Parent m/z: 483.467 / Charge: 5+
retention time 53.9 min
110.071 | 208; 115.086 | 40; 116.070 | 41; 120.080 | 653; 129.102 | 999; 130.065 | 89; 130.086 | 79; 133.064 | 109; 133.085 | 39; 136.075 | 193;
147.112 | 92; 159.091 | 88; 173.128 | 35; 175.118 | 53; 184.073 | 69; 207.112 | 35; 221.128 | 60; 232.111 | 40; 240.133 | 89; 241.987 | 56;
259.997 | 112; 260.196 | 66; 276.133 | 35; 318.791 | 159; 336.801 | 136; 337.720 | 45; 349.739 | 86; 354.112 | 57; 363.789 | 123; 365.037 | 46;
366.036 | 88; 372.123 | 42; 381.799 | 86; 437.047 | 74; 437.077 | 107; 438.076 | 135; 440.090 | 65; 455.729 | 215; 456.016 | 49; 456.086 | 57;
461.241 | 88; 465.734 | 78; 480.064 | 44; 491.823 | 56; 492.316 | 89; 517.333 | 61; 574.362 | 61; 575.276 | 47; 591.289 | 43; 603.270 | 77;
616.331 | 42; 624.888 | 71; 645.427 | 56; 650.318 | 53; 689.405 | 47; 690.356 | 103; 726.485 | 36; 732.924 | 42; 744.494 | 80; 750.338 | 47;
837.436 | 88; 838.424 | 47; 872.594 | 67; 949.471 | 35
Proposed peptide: AKMREWFSETFQKVKEKLK
Match probability: 0.99
Modifications: none; Elemental formula: C111H177N29O29S; Monoisotopic mass: 2412.2988 Da; Matched intensity: 44%; Cleavages seen: 10 of 18; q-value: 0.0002; Source protein: Apolipoprotein C-I (APOC1, P02654); Location: 62-80; Organism: Homo sapiens; Precursor neutral mass: 2412.299 Da
Peak annotations:
120.080	imm(F)
129.102	y1-H2O
130.086	y1-NH3
147.112	y1
159.091	imm(W)
260.196	y2
480.064	parent-NH3^5
491.823	y8-H2O++
492.316	y8-NH3++
517.333	y4
574.362	y9++
603.270	internal MREW
624.888	y10++
645.427	y5
689.405	y11++
726.485	y6-H2O
732.924	y12++
744.494	y6
872.594	y7
949.471	b7

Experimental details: The sample was taken from Homo sapiens. Recorded for this sample: material: tumor tissue; clinical group: clear cell renal cell carcinoma; extract: HLA class II peptides (Tü39 and L243 immunoprecipitation). Sample preparation did not include digestion with a protease. Fragmentation: HCD; instrument: LTQ Orbitrap.